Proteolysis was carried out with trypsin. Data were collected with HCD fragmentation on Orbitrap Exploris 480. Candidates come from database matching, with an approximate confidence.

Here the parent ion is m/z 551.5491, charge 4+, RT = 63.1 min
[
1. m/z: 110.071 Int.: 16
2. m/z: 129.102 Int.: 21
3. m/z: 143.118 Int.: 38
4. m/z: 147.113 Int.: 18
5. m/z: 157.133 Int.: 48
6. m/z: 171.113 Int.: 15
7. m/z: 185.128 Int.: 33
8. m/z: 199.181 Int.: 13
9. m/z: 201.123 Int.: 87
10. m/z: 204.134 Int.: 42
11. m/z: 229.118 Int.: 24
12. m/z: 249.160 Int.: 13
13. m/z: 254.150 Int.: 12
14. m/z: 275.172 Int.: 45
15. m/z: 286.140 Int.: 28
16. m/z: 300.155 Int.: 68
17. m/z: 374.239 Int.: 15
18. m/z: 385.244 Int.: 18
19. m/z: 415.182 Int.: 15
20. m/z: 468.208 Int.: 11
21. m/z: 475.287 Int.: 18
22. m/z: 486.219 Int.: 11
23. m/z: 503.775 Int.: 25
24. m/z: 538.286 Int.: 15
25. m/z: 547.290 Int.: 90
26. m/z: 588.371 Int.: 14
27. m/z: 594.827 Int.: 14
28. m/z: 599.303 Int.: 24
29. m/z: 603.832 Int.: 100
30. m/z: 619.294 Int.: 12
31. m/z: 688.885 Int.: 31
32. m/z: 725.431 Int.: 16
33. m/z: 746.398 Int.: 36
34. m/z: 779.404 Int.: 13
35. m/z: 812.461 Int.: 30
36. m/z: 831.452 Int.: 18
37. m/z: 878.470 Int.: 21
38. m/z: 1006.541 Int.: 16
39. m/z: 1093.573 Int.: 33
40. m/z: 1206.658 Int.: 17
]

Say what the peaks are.
110.07 H immonium; 129.10 y1-H2O; 143.12 int. GI-CO; 147.11 y1; 157.13 a2; 171.11 int. GI; 185.13 b2; 201.12 int. IS; 204.13 y2; 229.12 int. DI; 275.17 y3; 286.14 int. GID; 300.16 b3; 374.24 y4; 385.24 int. LTVA; 415.18 int. DIEG; 475.29 y5; 503.78 y10++; 538.29 y11-H2O++; 547.29 y11++; 588.37 y6; 594.83 y12-H2O++; 599.30 b6; 603.83 y12++; 688.89 y14++; 725.43 y7; 746.40 y15++; 812.46 y8; 831.45 y17++; 1006.54 y10; 1093.57 y11; 1206.66 y12

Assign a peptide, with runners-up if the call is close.
LADIEGIDGIISGHSHLTVAGK (0.99)

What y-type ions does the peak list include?
y1, y2, y3, y4, y5, y6, y7, y8, y10, y11, y12, y14, y15 and y17.

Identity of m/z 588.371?
The peak at m/z 588.371 is the ion y6, which here means the last 6 residues (LTVAGK), charge 1+.

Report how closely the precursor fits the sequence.
The error is +1.3 ppm relative to the theoretical m/z of 551.5484.

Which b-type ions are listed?
b2, b3 and b6.